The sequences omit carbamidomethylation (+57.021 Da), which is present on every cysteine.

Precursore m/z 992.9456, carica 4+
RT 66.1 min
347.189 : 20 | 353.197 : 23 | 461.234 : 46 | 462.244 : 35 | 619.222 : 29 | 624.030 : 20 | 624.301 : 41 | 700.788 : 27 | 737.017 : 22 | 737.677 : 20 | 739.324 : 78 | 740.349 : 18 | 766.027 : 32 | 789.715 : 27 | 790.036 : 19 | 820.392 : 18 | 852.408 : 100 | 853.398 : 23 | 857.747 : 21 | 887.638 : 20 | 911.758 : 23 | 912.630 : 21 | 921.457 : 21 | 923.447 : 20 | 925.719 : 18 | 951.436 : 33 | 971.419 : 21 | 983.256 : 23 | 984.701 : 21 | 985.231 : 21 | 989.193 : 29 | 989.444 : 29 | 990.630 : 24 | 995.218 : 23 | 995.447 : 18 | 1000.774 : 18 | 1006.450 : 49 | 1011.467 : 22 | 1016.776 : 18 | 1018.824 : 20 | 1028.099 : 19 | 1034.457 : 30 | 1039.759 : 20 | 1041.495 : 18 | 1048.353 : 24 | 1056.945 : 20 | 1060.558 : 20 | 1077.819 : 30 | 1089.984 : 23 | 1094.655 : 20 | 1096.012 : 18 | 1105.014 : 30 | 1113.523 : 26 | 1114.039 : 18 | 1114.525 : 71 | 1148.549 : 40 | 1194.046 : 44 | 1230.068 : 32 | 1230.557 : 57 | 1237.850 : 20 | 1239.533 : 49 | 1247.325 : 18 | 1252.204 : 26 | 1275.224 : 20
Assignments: none made
Putative peptide: not identified
Measured neutral mass: 3967.753 Da

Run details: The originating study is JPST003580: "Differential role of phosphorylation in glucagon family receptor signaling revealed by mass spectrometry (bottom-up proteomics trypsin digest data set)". Sample organism: Homo sapiens. Sample conditions: strain: FreeStyle 293-F; material: cells; treatment: vehicle (DMSO); time: 10 min. Enzyme used for proteolysis: trypsin.